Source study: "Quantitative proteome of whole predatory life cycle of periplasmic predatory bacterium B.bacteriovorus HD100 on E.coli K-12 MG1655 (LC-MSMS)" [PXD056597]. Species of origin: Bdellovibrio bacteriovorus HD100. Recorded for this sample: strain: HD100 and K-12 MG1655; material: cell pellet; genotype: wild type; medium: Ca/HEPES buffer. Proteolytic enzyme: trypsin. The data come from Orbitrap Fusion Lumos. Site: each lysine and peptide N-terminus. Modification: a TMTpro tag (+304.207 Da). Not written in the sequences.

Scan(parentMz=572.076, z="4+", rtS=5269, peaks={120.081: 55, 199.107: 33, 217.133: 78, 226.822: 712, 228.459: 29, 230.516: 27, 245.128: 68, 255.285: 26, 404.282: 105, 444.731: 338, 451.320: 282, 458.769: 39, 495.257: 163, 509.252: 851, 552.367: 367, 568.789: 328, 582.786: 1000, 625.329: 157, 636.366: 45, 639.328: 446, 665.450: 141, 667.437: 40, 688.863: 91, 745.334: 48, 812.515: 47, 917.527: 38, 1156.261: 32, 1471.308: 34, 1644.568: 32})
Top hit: MVTHDEFLVPFLTK - almost certain
Modified residues: only the fixed ones
Chemical formula: C95[13C]14H171N19[15N]4O27S
Matched intensity: 67%
Backbone bonds with an ion: 10 of 13
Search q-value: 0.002
From protein: Aminoglycoside phosphotransferase domain-containing protein (Bd0154, Q6MRD4)
Protein positions: 8-21
Protein's organism: Bdellovibrio bacteriovorus
Interpreted peaks: 120.081 Imm-F; 217.133 int(PF-CO); 245.128 int(PF); 444.731 b_5^2; 451.320 y_1; 509.252 b_6^2; 552.367 y_2; 582.786 b_7^2; 636.366 b_3; 639.328 b_8^2; 665.450 y_3; 688.863 b_9^2; 812.515 y_4